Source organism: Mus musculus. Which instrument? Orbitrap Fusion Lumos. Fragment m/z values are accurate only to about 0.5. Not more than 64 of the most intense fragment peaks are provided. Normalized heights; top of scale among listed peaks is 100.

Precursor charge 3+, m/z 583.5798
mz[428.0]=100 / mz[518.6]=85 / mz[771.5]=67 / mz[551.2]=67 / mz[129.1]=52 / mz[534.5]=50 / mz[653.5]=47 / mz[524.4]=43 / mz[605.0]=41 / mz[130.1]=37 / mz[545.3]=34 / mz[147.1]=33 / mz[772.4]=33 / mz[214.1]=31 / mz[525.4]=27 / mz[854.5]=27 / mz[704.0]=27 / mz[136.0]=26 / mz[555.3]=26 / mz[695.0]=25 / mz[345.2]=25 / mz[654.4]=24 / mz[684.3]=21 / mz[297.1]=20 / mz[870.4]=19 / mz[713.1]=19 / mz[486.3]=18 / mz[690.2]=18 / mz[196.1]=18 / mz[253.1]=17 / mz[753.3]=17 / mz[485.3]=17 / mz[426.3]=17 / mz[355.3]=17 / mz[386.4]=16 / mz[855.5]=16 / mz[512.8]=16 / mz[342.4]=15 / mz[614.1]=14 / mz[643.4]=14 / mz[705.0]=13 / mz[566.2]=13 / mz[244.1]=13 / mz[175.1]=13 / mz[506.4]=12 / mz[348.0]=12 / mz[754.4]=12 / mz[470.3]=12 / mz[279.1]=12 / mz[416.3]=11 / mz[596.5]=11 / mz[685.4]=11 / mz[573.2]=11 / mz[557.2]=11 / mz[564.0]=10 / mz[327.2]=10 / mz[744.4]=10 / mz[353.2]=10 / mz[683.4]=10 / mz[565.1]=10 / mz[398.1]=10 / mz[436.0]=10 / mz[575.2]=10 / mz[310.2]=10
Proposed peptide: RS[Phospho]EAEEGEVRT[Phospho]PTK, fairly high / RS[Phospho]EAEEGEVRTPT[Phospho]K, very low
Theoretical neutral mass: 1747.7179 Da | Precursor mass error: -0.2 ppm | From protein: Band 4.1-like protein 1 (Epb41l1, Q9Z2H5) | Residues: 465-478 | Organism: Mus musculus | Neutral mass: 1747.718 Da
Peak annotations, assuming the first: 551.2 [precursor-H3PO4+++], 129.1 [a1 or y1-H2O], 534.5 [b9++], 653.5 [b5], 524.4 [b4], 147.1 [y1], 345.2 [y3], 654.4 [b5 M+1], 684.3 [b6-H3PO4], 870.4 [b8-H3PO4], 426.3 [b4-H3PO4], 355.3 [b3-H3PO4], 506.4 [b4-H2O], 685.4 [b6-H3PO4 M+1], 327.2 [b5++ or y3-H2O]